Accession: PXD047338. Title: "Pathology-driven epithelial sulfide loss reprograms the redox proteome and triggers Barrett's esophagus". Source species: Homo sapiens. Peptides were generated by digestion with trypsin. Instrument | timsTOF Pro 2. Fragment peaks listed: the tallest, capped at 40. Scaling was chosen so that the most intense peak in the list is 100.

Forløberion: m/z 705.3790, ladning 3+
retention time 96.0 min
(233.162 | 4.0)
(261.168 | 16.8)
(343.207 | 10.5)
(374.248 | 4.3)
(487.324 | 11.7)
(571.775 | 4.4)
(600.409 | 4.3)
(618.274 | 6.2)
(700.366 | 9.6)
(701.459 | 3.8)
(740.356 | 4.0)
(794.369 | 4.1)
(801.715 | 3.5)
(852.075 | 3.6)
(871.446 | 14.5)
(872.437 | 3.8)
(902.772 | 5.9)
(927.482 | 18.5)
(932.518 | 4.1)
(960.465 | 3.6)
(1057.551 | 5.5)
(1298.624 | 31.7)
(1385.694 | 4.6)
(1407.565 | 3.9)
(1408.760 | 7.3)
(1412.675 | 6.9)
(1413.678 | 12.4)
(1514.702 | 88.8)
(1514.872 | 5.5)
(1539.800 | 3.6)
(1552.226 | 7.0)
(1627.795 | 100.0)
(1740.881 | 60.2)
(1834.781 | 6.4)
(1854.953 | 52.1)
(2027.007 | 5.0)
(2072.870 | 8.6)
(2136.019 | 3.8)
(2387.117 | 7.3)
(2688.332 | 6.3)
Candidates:
- FLILITDGVAQDDVRDPAR | good
Mass error: -0.8 ppm; Explained intensity: 62%; Cleavages seen: 8 of 18; From protein: Collagen alpha-5(VI) chain (COL6A5, A8TX70); Location: 731-749; Taxon: Homo sapiens; Measured neutral mass: 2113.115 Da; Stretches of unproven order: F1-L2, G8-V9, A10-D16, P17-R19
Fragment ions:
m/z 233.162: a2
m/z 343.207: y3
m/z 374.248: b3
m/z 487.324: b4
m/z 571.775: y10 2+
m/z 600.409: b5
m/z 701.459: b6
m/z 927.482: y17 2+
m/z 1298.624: y12
m/z 1413.678: y13
m/z 1514.702: y14
m/z 1627.795: y15
m/z 1740.881: y16